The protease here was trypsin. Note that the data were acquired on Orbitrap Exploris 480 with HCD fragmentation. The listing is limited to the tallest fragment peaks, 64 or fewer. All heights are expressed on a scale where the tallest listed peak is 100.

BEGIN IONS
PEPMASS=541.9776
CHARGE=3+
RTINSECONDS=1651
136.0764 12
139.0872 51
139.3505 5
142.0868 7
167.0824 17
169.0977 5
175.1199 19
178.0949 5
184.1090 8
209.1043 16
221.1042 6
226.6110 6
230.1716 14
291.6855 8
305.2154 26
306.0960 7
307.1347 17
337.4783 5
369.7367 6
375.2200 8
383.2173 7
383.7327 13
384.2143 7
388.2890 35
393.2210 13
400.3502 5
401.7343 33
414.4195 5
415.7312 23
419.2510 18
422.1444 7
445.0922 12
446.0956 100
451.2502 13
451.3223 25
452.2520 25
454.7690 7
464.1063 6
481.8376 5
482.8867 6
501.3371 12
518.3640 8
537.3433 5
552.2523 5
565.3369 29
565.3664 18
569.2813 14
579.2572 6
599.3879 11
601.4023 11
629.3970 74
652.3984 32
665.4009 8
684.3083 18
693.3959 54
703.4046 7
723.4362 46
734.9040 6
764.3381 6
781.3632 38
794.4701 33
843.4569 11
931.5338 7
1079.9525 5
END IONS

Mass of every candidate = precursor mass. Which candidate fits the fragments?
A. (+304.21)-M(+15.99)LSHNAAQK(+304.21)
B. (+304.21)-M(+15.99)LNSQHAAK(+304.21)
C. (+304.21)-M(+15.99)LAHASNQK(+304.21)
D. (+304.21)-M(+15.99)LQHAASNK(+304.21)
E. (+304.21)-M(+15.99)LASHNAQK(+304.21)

D, (+304.21)-M(+15.99)LQHAASNK(+304.21). Series b and y, matched ions: 3 for A, 3 for B, 3 for C, 11 for D and 3 for E.

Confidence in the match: 0.99
Identified fragments: 305.2154 tag ion; 415.7312 b4(2+); 451.2502 b5(2+); 451.3223 y1; 452.2520 b1; 501.3371 b2-CH4SO; 537.3433 a2; 565.3369 b2; 565.3664 y2; 629.3970 b3-CH4SO; 652.3984 y3; 665.4009 a3; 693.3959 b3; 723.4362 y4; 794.4701 y5; 931.5338 y6